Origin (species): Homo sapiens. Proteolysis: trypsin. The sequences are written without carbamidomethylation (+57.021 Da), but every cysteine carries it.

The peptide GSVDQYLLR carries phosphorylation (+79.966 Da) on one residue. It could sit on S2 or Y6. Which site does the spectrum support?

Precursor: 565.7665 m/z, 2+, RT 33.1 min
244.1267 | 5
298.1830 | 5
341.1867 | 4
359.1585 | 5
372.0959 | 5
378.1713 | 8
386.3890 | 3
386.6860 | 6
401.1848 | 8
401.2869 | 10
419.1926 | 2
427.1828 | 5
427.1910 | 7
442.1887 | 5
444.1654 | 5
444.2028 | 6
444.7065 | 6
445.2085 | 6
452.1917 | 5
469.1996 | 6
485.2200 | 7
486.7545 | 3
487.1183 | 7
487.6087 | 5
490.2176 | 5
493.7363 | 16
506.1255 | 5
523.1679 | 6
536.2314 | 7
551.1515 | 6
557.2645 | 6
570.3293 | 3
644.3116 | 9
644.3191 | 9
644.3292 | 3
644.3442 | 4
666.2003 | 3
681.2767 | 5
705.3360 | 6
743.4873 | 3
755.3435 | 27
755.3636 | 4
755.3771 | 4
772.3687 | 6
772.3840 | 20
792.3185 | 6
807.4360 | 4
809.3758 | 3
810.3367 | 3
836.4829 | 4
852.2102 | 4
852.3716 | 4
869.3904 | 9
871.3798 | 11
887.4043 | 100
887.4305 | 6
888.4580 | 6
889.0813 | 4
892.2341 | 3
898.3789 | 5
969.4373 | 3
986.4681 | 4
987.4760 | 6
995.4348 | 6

The modification is on Y6: GSVDQY(+79.97)LLR. ion(s): y7²⁺ at 493.7363, y4 at 644.3191 and y6 at 887.4043 | fits: Y6 | does not fit: S2.

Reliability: confident
Peak identities: 887.40 [y6], 755.34 [y5-NH3], 493.74 [y7²⁺], 401.29 [y3], 869.39 [y6-H2O], 644.32 [y4], 378.17 [y5-NH3²⁺], 487.12 [int. DQY(+79.97)], 485.22 [y7-NH3²⁺], 772.37 [y5], 445.21 [y6²⁺ 2nd isotope], 469.20 [b5-H2O], 444.71 [y6²⁺ isotope], 386.69 [y5²⁺], 444.20 [y6²⁺], 359.16 [b4], 372.10 [int. QY(+79.97)], 244.13 [b3], 986.47 [y7], 969.44 [y7-NH3]